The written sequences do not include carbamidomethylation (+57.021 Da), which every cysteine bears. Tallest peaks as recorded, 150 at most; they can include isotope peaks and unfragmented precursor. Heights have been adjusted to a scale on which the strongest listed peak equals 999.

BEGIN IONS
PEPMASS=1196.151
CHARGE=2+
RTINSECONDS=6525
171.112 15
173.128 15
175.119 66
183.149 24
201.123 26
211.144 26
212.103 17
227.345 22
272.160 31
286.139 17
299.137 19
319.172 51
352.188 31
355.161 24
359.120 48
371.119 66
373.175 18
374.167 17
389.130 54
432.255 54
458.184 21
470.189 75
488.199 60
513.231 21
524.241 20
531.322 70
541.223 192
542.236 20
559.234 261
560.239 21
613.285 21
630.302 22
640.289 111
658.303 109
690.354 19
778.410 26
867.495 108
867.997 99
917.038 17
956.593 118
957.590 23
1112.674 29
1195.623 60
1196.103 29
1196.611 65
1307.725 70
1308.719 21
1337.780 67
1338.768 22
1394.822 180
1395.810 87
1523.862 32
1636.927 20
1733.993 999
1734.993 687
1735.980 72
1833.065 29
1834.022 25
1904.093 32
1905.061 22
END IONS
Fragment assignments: [(175.119, "y1 +R"), (319.172, "y3 +GS"), (432.255, "y4 +L"), (531.322, "y5 +V"), (956.593, "y10"), (1112.674, "y12 +GV"), (1337.780, "y14 +PQ"), (1394.822, "y15 +G"), (1523.862, "y16 +E"), (1636.927, "y17 +L"), (1733.993, "y18 +P"), (867.495, "y18++"), (1833.065, "y19 +V"), (917.038, "y19++"), (1904.093, "y20 +A"), (389.130, "b4"), (488.199, "b5 +V"), (559.234, "b6 +A"), (658.303, "b7 +V"), (371.119, "b4-H2O"), (470.189, "b5-H2O"), (541.223, "b6-H2O"), (640.289, "b7-H2O"), (171.112, "VA internal"), (173.128, "TV-CO internal"), (183.149, "PL-CO internal"), (201.123, "TV internal"), (211.144, "PL internal"), (272.160, "TVA internal"), (560.239, "b6 isotope"), (867.997, "y18++ isotope"), (957.590, "y10 isotope"), (1734.993, "y18 isotope")]
Proposed peptide: DGDTVAVPLEGPQGVGGVLVVLGSR
Estimated confidence: confident
Mods: none | Theoretical neutral mass: 2390.2805 Da | Cleavages seen: 14 of 24 | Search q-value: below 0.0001 | Measured neutral mass: 2390.287 Da

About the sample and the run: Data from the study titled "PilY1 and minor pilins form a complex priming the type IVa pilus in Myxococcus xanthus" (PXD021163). The sample was sourced from Myxococcus xanthus DK 1622. Sample details: strain: DK1622 derivative. Digestion of the proteins employed trypsin. Acquisition instrument: Q Exactive.